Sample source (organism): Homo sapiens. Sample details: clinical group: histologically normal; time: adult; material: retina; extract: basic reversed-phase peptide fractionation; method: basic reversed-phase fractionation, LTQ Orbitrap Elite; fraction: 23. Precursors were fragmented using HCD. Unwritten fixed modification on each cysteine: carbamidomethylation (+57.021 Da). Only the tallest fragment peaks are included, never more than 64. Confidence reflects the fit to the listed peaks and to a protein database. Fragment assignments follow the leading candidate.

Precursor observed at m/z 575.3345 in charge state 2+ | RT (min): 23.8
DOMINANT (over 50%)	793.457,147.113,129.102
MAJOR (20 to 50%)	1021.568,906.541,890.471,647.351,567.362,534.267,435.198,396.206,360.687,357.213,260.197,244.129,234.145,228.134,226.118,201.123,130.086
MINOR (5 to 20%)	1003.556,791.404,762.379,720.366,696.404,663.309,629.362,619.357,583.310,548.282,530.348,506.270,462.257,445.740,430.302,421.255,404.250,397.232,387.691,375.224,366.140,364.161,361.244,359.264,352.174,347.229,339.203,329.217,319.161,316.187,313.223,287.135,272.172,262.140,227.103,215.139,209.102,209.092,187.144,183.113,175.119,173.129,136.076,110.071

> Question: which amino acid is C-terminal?
Lysine, i.e. K.

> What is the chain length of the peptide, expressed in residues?
Peptide length = 10 residues.

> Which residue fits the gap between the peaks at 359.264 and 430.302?
The interval measures 71.038 and matches alanine (A), residue mass 71.037.

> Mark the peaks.
ion	m/z
y1+	147.113
y2+	260.197
y3+	359.264
y4+	430.302
y5+	567.362
y6+	696.404
y7+	793.457
y7++	397.232
y8+	906.541
y9+	1021.568
b2+	244.129
b3+	357.213
b5+	583.310
b6+	720.366
b6++	360.687
b7+	791.404
b7++	396.206
b8+	890.471
b8++	445.740
b9+	1003.556
y1-H2O+	129.102
y1-NH3+	130.086
b2-H2O+	226.118
b2-NH3+	227.103
b3-H2O+	339.203
b6-NH3++	352.174
b7-NH3++	387.691
a3+	329.217
internal HA	209.102
internal PEH	364.161
internal HAVL	421.255
internal PEHA	435.198
internal PEHAV	534.267
internal PEHAVL	647.351
H immonium	110.071

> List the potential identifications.
KDLPEHAVLK
Probability: 99%